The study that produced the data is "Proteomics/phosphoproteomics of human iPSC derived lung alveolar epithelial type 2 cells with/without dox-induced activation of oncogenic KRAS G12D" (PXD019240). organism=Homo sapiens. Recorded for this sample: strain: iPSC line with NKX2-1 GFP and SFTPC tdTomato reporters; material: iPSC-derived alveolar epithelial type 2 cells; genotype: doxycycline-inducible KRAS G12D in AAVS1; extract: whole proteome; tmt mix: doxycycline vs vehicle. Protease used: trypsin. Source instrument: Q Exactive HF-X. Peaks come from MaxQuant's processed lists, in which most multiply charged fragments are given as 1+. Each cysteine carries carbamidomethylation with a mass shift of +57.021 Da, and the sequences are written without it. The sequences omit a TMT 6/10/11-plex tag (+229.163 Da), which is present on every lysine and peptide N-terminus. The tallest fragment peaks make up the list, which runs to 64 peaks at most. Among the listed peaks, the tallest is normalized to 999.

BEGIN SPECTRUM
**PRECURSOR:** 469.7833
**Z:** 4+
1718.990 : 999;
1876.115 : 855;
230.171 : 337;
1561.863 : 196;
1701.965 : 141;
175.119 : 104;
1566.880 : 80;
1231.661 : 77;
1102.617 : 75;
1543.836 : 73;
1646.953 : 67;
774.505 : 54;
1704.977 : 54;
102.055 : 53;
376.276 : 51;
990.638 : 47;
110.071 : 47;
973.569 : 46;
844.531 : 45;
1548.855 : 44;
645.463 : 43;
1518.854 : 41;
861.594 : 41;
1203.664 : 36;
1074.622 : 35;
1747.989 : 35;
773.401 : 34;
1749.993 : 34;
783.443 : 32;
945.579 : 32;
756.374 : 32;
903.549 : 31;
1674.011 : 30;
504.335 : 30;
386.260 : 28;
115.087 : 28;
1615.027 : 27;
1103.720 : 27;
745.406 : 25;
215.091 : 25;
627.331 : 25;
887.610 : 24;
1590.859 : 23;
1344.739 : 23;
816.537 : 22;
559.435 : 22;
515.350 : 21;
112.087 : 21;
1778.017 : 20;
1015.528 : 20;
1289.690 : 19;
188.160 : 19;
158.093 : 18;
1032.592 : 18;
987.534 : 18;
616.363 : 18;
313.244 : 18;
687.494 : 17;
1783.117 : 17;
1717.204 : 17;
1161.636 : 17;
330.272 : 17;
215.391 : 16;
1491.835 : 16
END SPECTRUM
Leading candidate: KQEEEEIKR
Reliability: strong, 90%
PTMs: only the fixed ones | Molecular formula: C73[13C]12H145N18[15N]3O25 | Precursor error: +0.4 ppm | Cleavages seen: 8 of 8 | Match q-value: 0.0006 | Protein's organism: Homo sapiens | Order not shown by the fragments: none
Fragment annotation: 175.119: y1 +R, 645.463: y3 +IK, 774.505: y4 +E, 903.549: y5 +E, 1032.592: y6 +E, 1161.636: y7 +E, 1289.690: y8 +Q, 844.531: b3 +KQE, 973.569: b4 +E, 1102.617: b5 +E, 1231.661: b6 +E, 1344.739: b7 +I, 158.093: y1-NH3, 515.350: y2-NH3, 559.435: a1, 687.494: a2, 816.537: a3, 945.579: a4, 1074.622: a5, 1203.664: a6, 1876.115: p, 102.055: Imm-E, 112.087: Imm-R-NH3, 230.171: cleaved tag